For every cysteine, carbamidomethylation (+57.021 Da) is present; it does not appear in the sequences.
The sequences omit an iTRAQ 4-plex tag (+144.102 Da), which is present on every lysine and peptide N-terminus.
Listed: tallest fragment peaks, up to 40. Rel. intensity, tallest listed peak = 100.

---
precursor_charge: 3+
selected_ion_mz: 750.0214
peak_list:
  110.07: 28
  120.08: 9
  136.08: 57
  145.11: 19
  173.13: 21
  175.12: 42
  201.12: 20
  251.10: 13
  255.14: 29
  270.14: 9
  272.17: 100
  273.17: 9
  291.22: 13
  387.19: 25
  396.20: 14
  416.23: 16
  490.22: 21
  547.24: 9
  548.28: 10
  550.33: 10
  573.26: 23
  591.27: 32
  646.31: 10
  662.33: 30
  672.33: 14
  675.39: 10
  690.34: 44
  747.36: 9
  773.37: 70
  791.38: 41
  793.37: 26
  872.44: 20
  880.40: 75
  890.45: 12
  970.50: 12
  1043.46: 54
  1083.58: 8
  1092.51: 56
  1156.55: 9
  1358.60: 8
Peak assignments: y1 +R at 175.12, y2 +P at 272.17, y4 +FE at 548.28, y5 +N at 662.33, y6 +M at 793.37, y7 +S at 880.40, y8 +Y at 1043.46, y9 +L at 1156.55, y11 +SD at 1358.60, b1 +Q at 273.17, b3 +GC at 490.22, b4 +T at 591.27, b5 +V at 690.34, b6 +T at 791.38, b7 +V at 890.45, b9 +SD at 1092.51, y2-NH3 at 255.14, b4-H2O at 573.26, b5-H2O at 672.33, b6-H2O at 773.37, b7-H2O at 872.44, internal TV-CO at 173.13, internal TV at 201.12, internal YS at 251.10, Imm-F at 120.08, Imm-Y at 136.08, whole tag at 145.11
Leading candidate: QGCTVTVSDLYSMNFEPR (confidence 0.99)
Modified residues: only the fixed ones | Elemental formula: C93[13C]3H150N25[15N]O32S2 | Calculated monoisotopic mass: 2247.0422 Da | Precursor mass error: +0.1 ppm | Backbone bonds with an ion: 14 of 17 | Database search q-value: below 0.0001 | Species: Mus musculus

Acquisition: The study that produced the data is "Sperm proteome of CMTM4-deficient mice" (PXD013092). Biological source: Mus musculus. Cmtm4 knockout mice made by CRISPR-Cas9 show male infertility. Sperm proteins from pooled knockout and wild-type mice were compared by iTRAQ-labelled quantitative proteomics. Experimental condition: material: sperm; itraq mix: Cmtm4 knockout and wild type. Enzymatic digestion was performed using trypsin. What were the spectra measured on? Q Exactive.